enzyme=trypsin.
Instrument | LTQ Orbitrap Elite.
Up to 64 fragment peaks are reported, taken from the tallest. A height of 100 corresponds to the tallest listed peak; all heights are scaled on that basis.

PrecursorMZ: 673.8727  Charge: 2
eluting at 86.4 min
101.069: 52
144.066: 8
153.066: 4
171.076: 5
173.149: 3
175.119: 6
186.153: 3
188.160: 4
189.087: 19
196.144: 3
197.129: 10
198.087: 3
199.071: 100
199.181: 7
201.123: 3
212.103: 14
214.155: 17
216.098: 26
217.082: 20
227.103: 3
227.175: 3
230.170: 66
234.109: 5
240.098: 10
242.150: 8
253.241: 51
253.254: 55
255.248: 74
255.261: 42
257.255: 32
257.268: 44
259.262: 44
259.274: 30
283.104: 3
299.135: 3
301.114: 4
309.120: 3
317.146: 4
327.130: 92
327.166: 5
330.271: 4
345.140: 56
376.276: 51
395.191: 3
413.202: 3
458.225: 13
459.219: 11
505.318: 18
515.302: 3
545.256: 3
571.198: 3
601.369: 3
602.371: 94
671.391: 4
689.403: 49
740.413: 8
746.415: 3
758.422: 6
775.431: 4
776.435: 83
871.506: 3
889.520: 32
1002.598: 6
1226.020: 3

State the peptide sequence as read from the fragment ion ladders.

The 2+ precursor at m/z 673.8727 corresponds to a neutral mass of 1345.731 Da.

y-ion series, C-terminus onward, starting at 19.018 (water plus a proton):
y1 376.276: +357.258 = K(+229.16)
y2 505.318: +129.042 = E
y3 602.371: +97.053 = P
y4 689.403: +87.032 = S
y5 776.435: +87.032 = S
y6 889.520: +113.085 = L/I
y7 1002.598: +113.078 = L/I
Remaining mass between the last y ion and MH+: 344.14 = a gap, not read here

From the N-terminus, the b series, with one proton (1.007) as its origin:
b2 217.082: +216.075 = a gap that may be D + T, or E + S (this step gives no order)
b3 345.140: +128.058 = Q
b4 458.225: +113.085 = L/I

Result: (216.075 Da)QLLSSPEK[+229.1629], incomplete where a mass is shown. Leu and Ile weigh the same, so both are written L.

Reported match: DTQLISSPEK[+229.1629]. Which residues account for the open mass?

Gap 216.075 -> DT (216.075)
Its calculated mass is 1345.729 Da, and the precursor gives 1345.731.

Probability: 99%
Labelled peaks: 199.07 (b2-H2O), 602.37 (y3), 327.13 (b3-H2O), 776.44 (y5), 230.17 (cleaved tag), 345.14 (b3), 376.28 (y1), 689.40 (y4), 889.52 (y6), 217.08 (b2), 189.09 (a2), 505.32 (y2), 214.16 (internal-QL-CO), 458.23 (b4), 242.15 (internal-QL), 199.18 (internal-LI-CO), 758.42 (y5-H2O), 1002.60 (y7), 317.15 (a3), 671.39 (y4-H2O), 201.12 (internal-IS), 227.18 (internal-LI), 227.10 (internal-PE), 871.51 (y6-H2O)